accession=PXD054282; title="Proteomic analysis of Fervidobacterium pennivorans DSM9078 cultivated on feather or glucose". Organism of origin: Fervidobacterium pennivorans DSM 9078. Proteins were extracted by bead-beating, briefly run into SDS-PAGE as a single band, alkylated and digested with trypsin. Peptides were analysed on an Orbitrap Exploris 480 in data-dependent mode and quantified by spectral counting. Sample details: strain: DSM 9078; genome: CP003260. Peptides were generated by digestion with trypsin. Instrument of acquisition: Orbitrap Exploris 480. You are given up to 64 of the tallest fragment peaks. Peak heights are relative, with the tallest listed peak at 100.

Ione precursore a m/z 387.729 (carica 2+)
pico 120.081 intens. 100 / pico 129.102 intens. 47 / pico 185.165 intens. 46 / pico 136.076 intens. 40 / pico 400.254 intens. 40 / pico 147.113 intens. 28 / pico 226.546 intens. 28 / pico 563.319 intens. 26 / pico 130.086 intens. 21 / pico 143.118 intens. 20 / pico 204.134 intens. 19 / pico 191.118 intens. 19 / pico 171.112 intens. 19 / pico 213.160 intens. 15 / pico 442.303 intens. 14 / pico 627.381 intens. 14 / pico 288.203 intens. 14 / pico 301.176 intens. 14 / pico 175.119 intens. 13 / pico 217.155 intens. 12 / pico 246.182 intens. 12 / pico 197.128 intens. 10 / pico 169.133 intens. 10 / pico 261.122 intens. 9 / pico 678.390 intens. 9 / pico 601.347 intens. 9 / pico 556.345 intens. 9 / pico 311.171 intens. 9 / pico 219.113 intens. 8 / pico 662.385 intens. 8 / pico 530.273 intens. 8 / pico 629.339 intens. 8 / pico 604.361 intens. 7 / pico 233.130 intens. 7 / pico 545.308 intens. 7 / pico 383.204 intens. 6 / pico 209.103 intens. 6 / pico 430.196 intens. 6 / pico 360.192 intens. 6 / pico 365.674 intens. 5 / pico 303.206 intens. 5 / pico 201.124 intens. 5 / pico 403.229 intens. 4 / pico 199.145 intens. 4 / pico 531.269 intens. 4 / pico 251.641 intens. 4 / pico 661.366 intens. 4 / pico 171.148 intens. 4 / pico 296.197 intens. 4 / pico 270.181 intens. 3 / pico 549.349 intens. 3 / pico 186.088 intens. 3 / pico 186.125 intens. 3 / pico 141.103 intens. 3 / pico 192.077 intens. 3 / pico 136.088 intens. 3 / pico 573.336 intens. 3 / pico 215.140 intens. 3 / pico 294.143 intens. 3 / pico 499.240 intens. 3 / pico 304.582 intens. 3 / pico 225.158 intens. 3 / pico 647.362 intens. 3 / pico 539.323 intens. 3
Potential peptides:
#1 FANPVVK (0.95)
Chemical formula: C37H59N9O9
Calculated mass: 773.4436 Da
Backbone bonds with an ion: 5 of 6
Precursor neutral mass: 773.443 Da
Peak identities: 120.081 [immonium F]; 129.102 [y1-H2O]; 130.086 [y1-NH3]; 147.113 [y1]; 191.118 [a2]; 219.113 [b2]; 246.182 [y2]; 296.197 [PVV internal]; 311.171 [NPV internal]; 442.303 [y4]; 539.323 [y5-NH3]; 556.345 [y5]; 627.381 [y6]